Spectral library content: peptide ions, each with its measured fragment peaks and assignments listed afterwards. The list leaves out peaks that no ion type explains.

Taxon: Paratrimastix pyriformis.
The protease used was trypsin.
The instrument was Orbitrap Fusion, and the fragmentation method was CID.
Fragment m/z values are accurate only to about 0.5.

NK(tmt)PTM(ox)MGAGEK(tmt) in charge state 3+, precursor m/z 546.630
[376.3, 0.245] "y1"
[409.4, 0.075] "b5 2+"
[411.4, 0.061] "y6 2+"
[472.3, 0.546] "b2"
[473.3, 0.078] "b2 13C"
[474.8, 0.239] "b6 2+"
[484.8, 0.110] "y7 2+"
[503.4, 0.169] "b7 2+"
[505.3, 0.144] "y2"
[538.8, 0.604] "b8 2+"
[540.6, 0.197] "precursor-H2O 3+"
[562.3, 0.458] "y3"
[563.4, 0.067] "y3 13C"
[567.3, 0.156] "b9 2+"
[574.8, 0.114] "y9-H2O 2+"
[583.8, 1.000] "y9 2+"
[631.8, 0.279] "b10 2+"
[633.4, 0.189] "y4"
[670.3, 0.046] "b4"
[690.3, 0.203] "y5"
[691.4, 0.035] "y5 13C"
[804.4, 0.072] "y6-NH3"
[821.5, 0.071] "y6"
P(correct): 0.95

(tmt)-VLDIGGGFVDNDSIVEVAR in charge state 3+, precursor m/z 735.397
[246.3, 0.250] "y2"
[345.3, 0.261] "y3"
[474.2, 0.554] "y4"
[475.3, 0.179] "y4 13C"
[544.5, 0.740] "b9 2+"
[557.3, 0.117] "b3"
[559.4, 0.100] "y10 2+"
[573.3, 0.657] "y5"
[574.3, 0.182] "y5 13C"
[609.0, 0.348] "y11 2+"
[670.4, 0.219] "b4"
[682.5, 0.106] "y12 2+"
[686.3, 0.189] "y6"
[707.6, 0.143] "b12-H2O 2+"
[716.4, 0.362] "b12 2+"
[751.2, 0.321] "b13-H2O 2+"
[760.0, 0.205] "b13 2+"
[773.4, 0.336] "y7"
[774.4, 0.147] "y7 13C"
[784.4, 0.130] "b6"
[807.7, 1.000] "b14-H2O 2+"
[816.6, 0.209] "b14 2+"
[841.4, 0.743] "b7"
[842.5, 0.296] "b7 13C"
[857.2, 0.123] "b15-H2O 2+"
[866.4, 0.903] "b15 2+"
[888.4, 0.113] "y8"
[889.5, 0.080] "y8 13C"
[921.6, 0.079] "b16-H2O 2+"
[980.4, 0.579] "b17 2+"
[988.6, 0.655] "b8"
[989.6, 0.357] "b8 13C"
[1002.5, 0.144] "y9"
[1015.9, 0.384] "b18 2+"
[1087.7, 0.222] "b9"
[1088.6, 0.120] "b9 13C"
[1117.6, 0.605] "y10"
[1118.6, 0.422] "y10 13C"
[1216.7, 0.192] "y11"
[1217.7, 0.100] "y11 13C"
P(correct): 0.99